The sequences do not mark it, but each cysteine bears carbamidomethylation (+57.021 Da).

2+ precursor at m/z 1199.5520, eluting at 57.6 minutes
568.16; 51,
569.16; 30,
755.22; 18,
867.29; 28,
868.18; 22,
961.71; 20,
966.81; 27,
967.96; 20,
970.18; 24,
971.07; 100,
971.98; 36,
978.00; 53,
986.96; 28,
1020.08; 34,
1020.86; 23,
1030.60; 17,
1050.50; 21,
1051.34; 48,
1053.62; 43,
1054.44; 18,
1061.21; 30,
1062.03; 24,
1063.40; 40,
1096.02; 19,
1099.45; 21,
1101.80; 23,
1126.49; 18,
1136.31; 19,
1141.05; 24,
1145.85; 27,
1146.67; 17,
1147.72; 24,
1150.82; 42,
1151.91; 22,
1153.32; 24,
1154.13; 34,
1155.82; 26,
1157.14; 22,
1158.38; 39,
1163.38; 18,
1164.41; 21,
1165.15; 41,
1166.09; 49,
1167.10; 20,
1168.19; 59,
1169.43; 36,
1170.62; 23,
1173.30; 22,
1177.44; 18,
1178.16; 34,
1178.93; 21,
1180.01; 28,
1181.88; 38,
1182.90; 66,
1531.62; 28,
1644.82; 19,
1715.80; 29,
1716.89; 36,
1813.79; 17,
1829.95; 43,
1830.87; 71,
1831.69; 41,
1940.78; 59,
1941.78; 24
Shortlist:
1) LCAIPNLREN[Deamidated]YGELADCCTK, probability 0.30
2) LCAIPN[Deamidated]LRENYGELADCCTK, probability 0.10
Measured neutral mass: 2397.089 Da
Assigned peaks, assuming the first:
568.16  y4
867.29  y7
971.07  y16(2+)
1050.50  b9-NH3
1053.62  y9
1054.44  y9 M+1
1063.40  y18(2+)
1126.49  b19(2+)
1531.62  b13
1644.82  b14
1715.80  b15
1716.89  b15 M+1
1813.79  b16-NH3
1830.87  b16
1831.69  b16 M+1
1940.78  y16
1941.78  y16 M+1

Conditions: Peptides were produced with trypsin as the protease. For these spectra the fragmentation method was CID. Fragment tolerance: 0.5 m/z.